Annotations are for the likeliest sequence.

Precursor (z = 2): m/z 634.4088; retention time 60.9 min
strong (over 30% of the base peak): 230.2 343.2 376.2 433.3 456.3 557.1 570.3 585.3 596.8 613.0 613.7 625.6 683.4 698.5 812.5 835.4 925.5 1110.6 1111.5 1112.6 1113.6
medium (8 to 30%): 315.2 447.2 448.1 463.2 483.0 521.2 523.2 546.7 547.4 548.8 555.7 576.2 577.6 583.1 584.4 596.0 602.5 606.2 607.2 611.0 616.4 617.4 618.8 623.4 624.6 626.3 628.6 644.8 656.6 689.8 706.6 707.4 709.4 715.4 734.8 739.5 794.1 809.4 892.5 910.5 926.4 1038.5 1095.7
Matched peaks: 376.2 is y(1) +K[TMT6plex]; 433.3 is y(2) +G; 570.3 is y(3) +H; 683.4 is y(4) +I; 812.5 is y(5) +E; 925.5 is y(6) +I; 463.2 is y(6)++; 343.2 is b(1) +[TMT6plex]-L; 456.3 is b(2) +I; 585.3 is b(3) +E; 698.5 is b(4) +I; 835.4 is b(5) +H; 892.5 is b(6) +G; 315.2 is a(1); 625.6 is prec-H2O++; 926.4 is y(6) isotope
Best match: [TMT6plex]-LIEIHGK[TMT6plex] - secure
Modified residues: a TMT 6/10/11-plex tag on the N-terminus and a TMT 6/10/11-plex tag on K7 | Chemical formula: C53[13C]8H104N12[15N]2O14 | Precursor neutral mass: 1266.803 Da | Order taken from the database: none

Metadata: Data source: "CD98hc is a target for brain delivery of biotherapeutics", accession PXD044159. Sample organism: Homo sapiens. The study engineers an Fc-based transport vehicle binding CD98hc (SLC3A2) to carry antibodies across the blood-brain barrier, and characterises its kinetics and biodistribution in knock-in mice and cynomolgus monkeys. These runs are TMT-multiplexed proteomics of isolated brain vessels (capillaries), likely used to profile membrane transporter targets such as CD98hc at the blood-brain barrier. The runs are two TMT sets, each split into 8 high-pH fractions. Cleavage enzyme: trypsin. The spectra come from Orbitrap Fusion, and fragmentation was by CID. The fragment scans are low resolution (about ±0.5 m/z).